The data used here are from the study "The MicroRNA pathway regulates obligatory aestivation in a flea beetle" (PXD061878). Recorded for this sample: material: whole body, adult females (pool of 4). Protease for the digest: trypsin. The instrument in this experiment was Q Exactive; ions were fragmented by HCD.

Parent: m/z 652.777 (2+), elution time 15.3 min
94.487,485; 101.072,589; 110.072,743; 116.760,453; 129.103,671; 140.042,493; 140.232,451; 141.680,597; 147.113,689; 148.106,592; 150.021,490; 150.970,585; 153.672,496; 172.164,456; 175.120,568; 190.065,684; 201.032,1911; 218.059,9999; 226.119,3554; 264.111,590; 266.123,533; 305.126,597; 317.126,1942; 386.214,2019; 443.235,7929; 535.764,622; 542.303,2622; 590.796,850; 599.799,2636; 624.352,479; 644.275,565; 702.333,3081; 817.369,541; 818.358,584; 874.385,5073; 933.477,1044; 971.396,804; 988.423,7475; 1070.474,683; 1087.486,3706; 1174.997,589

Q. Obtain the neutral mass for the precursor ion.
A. 1303.539 Da, obtained as 2 × (m/z − 1.00728).

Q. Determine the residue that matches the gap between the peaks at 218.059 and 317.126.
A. Gap of 99.067 observed, consistent with residue mass 99.068 for valine (V).

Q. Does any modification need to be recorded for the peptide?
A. Yes, the peptide has carbamidomethylation on C2 and carbamidomethylation on C7.

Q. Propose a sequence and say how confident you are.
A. GC(+57.02)VNGDC(+57.02)VGPNR
Chance of being right: 99%

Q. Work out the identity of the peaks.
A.
y1: 175.12
y3: 386.21
y4: 443.24
y5: 542.30
y6: 702.33
y7: 817.37
y8: 874.39
y9: 988.42
y10: 1087.49
b2: 218.06
b3: 317.13
y9-NH3: 971.40
y10-NH3: 1070.47
a2: 190.07